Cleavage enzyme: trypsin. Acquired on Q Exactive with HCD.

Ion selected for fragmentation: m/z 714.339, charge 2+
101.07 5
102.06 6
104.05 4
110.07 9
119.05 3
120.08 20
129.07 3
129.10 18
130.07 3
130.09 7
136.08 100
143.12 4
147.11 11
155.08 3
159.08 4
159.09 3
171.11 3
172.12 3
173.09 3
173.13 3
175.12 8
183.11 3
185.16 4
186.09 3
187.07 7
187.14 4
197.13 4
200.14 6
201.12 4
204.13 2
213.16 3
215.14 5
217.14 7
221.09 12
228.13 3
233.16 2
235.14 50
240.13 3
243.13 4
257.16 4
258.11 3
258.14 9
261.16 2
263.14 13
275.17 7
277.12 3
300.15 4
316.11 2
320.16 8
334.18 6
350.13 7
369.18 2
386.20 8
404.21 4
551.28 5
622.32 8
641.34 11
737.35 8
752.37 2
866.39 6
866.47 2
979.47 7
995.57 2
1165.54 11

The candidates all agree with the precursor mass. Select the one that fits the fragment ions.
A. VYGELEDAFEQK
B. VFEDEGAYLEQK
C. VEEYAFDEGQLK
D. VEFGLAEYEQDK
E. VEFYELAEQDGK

Answer: A
In terms of matched b and y ions, the counts are 12 for A, 3 for B, 1 for C, 1 for D and 2 for E.

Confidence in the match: 99%
Peak annotations: immonium Y 136.08, a2 235.14, immonium F 120.08, y1-H2O 129.10, b2 263.14, internal YG 221.09, y1 147.11, y10 1165.54, y2-NH3 258.14, b3 320.16, y6 737.35, y5 622.32, y3-H2O 386.20, internal GE 187.07, y1-NH3 130.09, internal YGE 350.13, y8 979.47, y2 275.17, y7 866.39, immonium E 102.06, internal EL-CO 215.14, y4 551.28, immonium Q 101.07, y2-H2O 257.16, internal EL 243.13, internal GE-CO 159.08, internal GEL 300.15, y3 404.21, internal EQ 258.11, internal FE 277.12, internal EDA 316.11, y6++ 369.18